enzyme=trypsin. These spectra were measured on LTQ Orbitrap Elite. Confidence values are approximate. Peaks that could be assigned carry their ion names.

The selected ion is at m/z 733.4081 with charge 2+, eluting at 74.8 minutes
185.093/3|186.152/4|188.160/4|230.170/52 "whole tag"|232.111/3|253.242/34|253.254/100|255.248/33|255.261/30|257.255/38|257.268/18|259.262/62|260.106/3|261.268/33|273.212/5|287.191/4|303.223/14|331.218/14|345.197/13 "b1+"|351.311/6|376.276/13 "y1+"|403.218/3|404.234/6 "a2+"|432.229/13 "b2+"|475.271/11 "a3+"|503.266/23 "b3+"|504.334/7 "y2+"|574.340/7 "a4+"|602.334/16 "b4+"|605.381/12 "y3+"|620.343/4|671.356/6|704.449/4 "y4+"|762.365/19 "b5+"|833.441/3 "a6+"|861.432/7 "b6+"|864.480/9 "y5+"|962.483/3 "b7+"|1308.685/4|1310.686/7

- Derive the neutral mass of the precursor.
  (m/z − 1.00728) × 2 = 1464.802 Da.

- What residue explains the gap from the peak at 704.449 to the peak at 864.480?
  It works out to 160.031, which fits cysteine (C) with carbamidomethylation (residue mass 160.031).

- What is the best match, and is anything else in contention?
  [+229.1629]-DSAVC[+57.0215]VTQK[+229.1629] (high)

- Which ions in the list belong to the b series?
  b1, b2, b3, b4, b5, b6 and b7.

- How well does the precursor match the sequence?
  The computed m/z is 733.4079; the error is therefore +0.3 ppm.

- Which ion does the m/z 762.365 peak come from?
  The identity of the m/z 762.365 peak is b5+: the first 5 residues (DSAVC), charge 1+.

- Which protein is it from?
  20S proteasome subunit alpha 1 (MGAL_10B071833, A0A8B6F3A2), residues 23 to 31.